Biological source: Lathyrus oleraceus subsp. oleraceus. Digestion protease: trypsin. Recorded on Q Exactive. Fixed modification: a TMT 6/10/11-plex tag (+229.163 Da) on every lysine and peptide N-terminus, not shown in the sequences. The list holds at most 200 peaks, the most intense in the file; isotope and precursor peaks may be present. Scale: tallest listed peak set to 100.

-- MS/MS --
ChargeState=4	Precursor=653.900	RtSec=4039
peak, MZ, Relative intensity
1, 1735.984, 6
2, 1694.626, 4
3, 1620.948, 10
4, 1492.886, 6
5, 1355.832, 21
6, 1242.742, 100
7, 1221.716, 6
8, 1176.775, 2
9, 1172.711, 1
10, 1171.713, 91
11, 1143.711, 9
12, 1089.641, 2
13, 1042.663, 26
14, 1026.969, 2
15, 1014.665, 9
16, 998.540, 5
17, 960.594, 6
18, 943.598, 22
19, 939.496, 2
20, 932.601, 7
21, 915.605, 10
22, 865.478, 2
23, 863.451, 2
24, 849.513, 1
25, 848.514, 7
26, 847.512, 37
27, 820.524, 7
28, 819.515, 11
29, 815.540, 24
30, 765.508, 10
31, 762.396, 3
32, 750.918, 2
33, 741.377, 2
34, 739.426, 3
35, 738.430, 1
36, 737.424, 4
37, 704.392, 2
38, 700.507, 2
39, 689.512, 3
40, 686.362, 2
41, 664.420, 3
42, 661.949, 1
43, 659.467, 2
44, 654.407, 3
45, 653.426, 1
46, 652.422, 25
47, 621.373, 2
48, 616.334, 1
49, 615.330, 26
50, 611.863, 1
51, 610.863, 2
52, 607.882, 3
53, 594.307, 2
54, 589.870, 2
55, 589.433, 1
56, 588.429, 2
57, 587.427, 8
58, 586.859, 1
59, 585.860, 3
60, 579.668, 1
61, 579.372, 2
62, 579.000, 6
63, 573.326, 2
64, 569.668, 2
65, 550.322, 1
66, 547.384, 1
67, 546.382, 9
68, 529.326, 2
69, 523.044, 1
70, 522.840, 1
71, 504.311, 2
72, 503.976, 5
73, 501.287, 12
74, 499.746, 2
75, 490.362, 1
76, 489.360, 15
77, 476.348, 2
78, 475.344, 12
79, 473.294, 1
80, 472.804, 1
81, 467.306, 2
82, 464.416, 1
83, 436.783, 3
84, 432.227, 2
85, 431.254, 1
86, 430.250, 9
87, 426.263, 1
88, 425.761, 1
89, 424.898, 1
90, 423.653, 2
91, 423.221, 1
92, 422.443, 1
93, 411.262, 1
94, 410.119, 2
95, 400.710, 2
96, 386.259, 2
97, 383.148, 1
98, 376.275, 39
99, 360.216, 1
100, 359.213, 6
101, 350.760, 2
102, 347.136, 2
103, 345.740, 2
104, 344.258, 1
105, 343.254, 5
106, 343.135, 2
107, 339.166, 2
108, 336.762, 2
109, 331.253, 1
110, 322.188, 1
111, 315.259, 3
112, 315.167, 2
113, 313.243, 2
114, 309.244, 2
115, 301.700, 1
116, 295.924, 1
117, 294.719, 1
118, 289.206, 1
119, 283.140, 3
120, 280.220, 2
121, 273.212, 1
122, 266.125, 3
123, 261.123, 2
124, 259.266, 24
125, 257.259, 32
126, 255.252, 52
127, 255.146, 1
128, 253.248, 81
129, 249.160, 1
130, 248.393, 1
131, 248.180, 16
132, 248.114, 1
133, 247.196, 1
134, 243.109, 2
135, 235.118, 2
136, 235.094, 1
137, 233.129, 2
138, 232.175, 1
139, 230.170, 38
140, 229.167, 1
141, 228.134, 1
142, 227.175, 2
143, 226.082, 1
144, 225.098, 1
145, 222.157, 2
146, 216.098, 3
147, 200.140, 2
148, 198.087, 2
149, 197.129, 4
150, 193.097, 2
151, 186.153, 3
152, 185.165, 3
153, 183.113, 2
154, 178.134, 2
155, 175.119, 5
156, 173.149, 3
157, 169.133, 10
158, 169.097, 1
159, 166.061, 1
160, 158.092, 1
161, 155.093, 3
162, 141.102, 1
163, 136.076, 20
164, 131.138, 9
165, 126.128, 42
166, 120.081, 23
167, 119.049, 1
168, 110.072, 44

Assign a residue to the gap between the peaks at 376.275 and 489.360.
The gap equals 113.085 and corresponds to leucine or isoleucine (L/I), which has a residue mass of 113.084.

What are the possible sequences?
KLDGAVEAIHQNLIYLK, probability 99%

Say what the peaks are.
110.072 immonium H | 126.128 reporter | 131.138 reporter | 136.076 immonium Y | 200.140 NL-CO internal | 227.175 LI internal | 228.134 NL internal | 230.170 cleaved tag | 243.109 QN internal | 266.125 HQ internal | 322.188 AIH internal | 350.760 b2(2+) | 376.275 y1 | 436.783 b4(2+) | 489.360 y2 | 490.362 y2+i | 579.000 b12(3+) | 587.427 b1 | 588.429 b1+i | 589.433 b1+2i | 700.507 b2 | 765.508 y4 | 815.540 b3 | 915.605 a5 | 943.598 b5 | 1014.665 a6 | 1042.663 b6 | 1143.711 a7 | 1171.713 b7 | 1172.711 b7+i | 1242.742 b8 | 1355.832 b9 | 1492.886 b10 | 1620.948 b11

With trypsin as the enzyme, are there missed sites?
The count is 1, after K1.

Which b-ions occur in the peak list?
b1, b2, b3, b4, b5, b6, b7, b8, b9, b10, b11 and b12.